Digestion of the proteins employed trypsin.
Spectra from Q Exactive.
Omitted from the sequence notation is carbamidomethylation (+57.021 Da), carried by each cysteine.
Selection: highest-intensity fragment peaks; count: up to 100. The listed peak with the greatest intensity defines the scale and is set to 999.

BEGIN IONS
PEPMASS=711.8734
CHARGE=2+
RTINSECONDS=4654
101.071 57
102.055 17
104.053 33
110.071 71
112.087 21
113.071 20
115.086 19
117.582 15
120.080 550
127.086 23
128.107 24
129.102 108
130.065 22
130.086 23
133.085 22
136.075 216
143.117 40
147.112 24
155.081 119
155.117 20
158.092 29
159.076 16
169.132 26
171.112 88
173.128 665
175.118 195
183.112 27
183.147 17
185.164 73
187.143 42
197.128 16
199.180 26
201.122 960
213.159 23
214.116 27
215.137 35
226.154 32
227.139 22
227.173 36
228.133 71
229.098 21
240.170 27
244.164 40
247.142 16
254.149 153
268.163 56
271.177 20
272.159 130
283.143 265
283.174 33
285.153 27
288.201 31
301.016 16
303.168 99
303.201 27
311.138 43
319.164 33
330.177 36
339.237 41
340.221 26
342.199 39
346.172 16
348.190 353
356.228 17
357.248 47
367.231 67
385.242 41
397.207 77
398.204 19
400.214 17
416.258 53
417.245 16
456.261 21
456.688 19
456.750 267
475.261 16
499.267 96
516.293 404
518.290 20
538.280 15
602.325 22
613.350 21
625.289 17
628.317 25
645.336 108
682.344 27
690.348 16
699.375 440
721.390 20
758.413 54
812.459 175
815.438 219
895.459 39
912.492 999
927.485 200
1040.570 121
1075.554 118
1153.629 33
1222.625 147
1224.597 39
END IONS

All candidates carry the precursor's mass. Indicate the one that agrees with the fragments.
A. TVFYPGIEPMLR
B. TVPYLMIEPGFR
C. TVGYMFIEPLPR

Result: A, TVFYPGIEPMLR.

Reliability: 0.99
Fragment ions: imm. E (102.055), imm. M (104.053), imm. R-NH3 (112.087), imm. F (120.080), int(PG-CO) (127.086), imm. Y (136.075), int(GI-CO) (143.117), int(PG) (155.081), y1-NH3 (158.092), int(GI) (171.112), a2 (173.128), y1 (175.118), b2-H2O (183.112), b2 (201.122), int(PM) (229.098), int(VF) (247.142), int(PGI) (268.163), y2-NH3 (271.177), int(FY-CO) (283.143), y2 (288.201), int(FY) (311.138), b3-H2O (330.177), b3 (348.190), int(PGIE) (397.207), y8 2+ (456.750), y4-NH3 (499.267), y4 (516.293), y9 2+ (538.280), y5 (645.336), y6 (758.413), y7 (815.438), y8-NH3 (895.459), y8 (912.492), y9 (1075.554), y10 (1222.625)